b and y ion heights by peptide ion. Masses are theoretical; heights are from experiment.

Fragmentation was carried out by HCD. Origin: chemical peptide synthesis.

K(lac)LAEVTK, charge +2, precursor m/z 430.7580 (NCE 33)
147.113	41	y1
248.160	65	y2
274.158	4	y5++
314.207	16	b2
347.229	34	y3
385.245	24	b3
476.271	15	y4
514.287	16	b4
547.309	100	y5
613.356	4	b5
660.393	54	y6

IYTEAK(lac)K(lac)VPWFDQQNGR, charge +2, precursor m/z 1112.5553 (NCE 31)
175.119	3	y1
232.140	3	y2
277.155	6	b2
346.183	5	y3
378.202	3	b3
474.242	2	y4
507.245	3	b4
539.295	1	b8++
574.268	1	y9++
578.282	3	b5
602.300	11	y5
717.327	5	y6
723.860	1	y11++
778.398	8	b6
823.918	1	y12++
859.436	3	y13++
864.396	6	y7
978.514	10	b7
1050.475	4	y8
1077.583	3	b8
1147.528	100	y9
1174.635	1	b9
1246.596	19	y10
1446.712	10	y11
1622.810	1	b12
1646.828	2	y12
1717.866	1	y13
1947.956	1	y15

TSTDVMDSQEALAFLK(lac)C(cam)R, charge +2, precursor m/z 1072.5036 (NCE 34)
175.119	68	y1
189.087	49	b2
405.162	100	b4
504.230	31	b5
820.892	7	y13++

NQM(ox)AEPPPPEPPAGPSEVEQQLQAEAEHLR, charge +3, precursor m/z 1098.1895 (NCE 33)
175.119	36	y1
243.109	41	b2
390.144	35	b3
461.181	20	b4
825.421	24	y7
953.480	21	y8
1093.545	100	y20++
1255.120	96	y23++
1303.646	35	y24++
1352.172	87	y25++

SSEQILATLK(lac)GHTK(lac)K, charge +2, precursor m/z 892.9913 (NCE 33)
147.113	21	y1
175.071	15	b2
304.114	23	b3
347.229	19	y2
432.173	100	b4
448.277	26	y3
545.257	42	b5
585.336	28	y4
642.357	52	y5
658.341	12	b6
677.409	3	y11++
729.378	7	b7
842.473	44	y6
955.557	28	y7
1056.605	48	y8
1127.642	73	y9
1240.726	61	y10
1353.810	15	y11

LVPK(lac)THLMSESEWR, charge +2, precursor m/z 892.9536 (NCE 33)
175.119	9	y1
213.160	4	b2
361.198	17	y2
577.273	5	y4
587.769	5	y9++
638.293	6	y10++
706.315	2	y5
738.351	10	y11++
786.877	100	y12++
793.348	13	y6
836.412	5	y13++
924.388	28	y7
1037.472	24	y8
1174.531	27	y9
1275.579	32	y10
1475.695	5	y11
1572.748	19	y12

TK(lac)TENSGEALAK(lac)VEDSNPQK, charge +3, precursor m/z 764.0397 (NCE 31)
138.089	2	y2++
147.113	39	y1
275.171	4	y2
302.171	44	b2
344.667	3	y6++
367.172	13	b6++
372.224	74	y3
395.682	2	b7++
460.204	26	b8++
486.267	30	y4
495.722	18	b9++
532.261	2	b4
552.264	10	b10++
558.780	17	y9++
573.299	38	y5
594.299	5	y10++
646.304	11	b5
650.841	4	y11++
688.326	48	y6
733.336	4	b6
737.375	9	b13++
750.881	1	y13++
790.358	3	b7
817.369	76	y7
916.437	100	y8
919.400	26	b8
990.437	8	b9
1072.503	2	b19++
1103.521	15	b10
1116.553	57	y9
1174.559	19	b11
1187.590	68	y10